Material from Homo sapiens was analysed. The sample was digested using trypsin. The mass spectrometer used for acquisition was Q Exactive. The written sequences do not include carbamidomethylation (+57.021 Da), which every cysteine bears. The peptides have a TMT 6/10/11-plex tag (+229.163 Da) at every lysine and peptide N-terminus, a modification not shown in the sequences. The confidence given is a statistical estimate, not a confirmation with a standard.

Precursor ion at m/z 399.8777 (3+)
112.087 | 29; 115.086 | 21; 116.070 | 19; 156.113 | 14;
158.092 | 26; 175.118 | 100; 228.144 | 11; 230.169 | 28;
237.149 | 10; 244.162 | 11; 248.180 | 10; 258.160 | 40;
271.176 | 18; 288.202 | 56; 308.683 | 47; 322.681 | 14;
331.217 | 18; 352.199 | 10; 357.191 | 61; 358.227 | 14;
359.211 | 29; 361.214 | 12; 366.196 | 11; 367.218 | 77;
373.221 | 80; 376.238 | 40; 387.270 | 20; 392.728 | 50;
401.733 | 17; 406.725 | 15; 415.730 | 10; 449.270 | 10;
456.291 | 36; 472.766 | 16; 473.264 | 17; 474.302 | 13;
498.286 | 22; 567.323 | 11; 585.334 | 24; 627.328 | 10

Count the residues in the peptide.
Length: 7 residues.

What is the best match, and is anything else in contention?
ERES(+79.97)VLR (prob. 99%)

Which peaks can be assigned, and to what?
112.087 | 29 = Imm-R-NH3; 115.086 | 21 = ?; 116.070 | 19 = ?; 156.113 | 14 = ?;
158.092 | 26 = y1-NH3; 175.118 | 100 = y1; 228.144 | 11 = ?; 230.169 | 28 = whole tag;
237.149 | 10 = ?; 244.162 | 11 = ?; 248.180 | 10 = ?; 258.160 | 40 = b2^2;
271.176 | 18 = y2-NH3; 288.202 | 56 = y2; 308.683 | 47 = ?; 322.681 | 14 = b3^2;
331.217 | 18 = a1; 352.199 | 10 = ?; 357.191 | 61 = b4-H3PO4^2; 358.227 | 14 = ?;
359.211 | 29 = b1; 361.214 | 12 = ?; 366.196 | 11 = ?; 367.218 | 77 = parent-H3PO4^3;
373.221 | 80 = ?; 376.238 | 40 = ?; 387.270 | 20 = y3; 392.728 | 50 = ?;
401.733 | 17 = ?; 406.725 | 15 = b5-H3PO4^2; 415.730 | 10 = ?; 449.270 | 10 = ?;
456.291 | 36 = y4-H3PO4; 472.766 | 16 = ?; 473.264 | 17 = ?; 474.302 | 13 = ?;
498.286 | 22 = b2-NH3; 567.323 | 11 = ?; 585.334 | 24 = y5-H3PO4; 627.328 | 10 = b3-NH3

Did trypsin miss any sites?
Yes; the enzyme missed 1, after R2.